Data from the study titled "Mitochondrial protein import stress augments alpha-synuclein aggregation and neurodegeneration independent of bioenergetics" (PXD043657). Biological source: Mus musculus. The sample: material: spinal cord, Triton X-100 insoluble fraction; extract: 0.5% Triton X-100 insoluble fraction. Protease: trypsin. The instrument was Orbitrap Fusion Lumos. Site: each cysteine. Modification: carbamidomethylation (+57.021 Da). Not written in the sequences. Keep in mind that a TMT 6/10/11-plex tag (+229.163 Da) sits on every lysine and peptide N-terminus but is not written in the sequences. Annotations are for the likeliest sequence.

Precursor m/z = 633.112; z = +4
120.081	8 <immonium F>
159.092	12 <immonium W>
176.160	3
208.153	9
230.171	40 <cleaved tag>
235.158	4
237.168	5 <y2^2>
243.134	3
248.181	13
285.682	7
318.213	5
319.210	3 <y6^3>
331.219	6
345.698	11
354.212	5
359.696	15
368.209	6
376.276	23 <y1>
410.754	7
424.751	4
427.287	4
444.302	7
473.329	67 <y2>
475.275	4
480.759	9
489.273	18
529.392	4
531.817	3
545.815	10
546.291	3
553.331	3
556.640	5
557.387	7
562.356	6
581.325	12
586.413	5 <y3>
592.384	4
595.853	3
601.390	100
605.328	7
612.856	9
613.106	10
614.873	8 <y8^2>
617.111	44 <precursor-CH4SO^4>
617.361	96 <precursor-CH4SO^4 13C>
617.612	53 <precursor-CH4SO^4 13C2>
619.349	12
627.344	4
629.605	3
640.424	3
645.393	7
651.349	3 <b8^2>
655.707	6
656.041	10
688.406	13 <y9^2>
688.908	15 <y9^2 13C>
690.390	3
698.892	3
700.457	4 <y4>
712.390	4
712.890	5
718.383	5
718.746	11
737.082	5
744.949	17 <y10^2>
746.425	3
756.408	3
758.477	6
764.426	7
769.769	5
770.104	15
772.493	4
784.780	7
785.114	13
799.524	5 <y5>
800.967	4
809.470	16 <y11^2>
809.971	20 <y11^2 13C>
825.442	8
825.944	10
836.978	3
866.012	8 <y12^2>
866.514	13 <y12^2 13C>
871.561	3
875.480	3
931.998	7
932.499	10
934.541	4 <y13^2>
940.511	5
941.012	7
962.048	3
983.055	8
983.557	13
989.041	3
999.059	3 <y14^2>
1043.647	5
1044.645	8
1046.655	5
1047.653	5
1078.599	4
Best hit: M[Oxidation]REHLELFWSRVNIPK
Certainty: secure, 99%
Other contenders: none
Modifications: oxidation on M1
Chemical formula: C110[13C]8H187N29[15N]2O28S
Explained intensity: 45%
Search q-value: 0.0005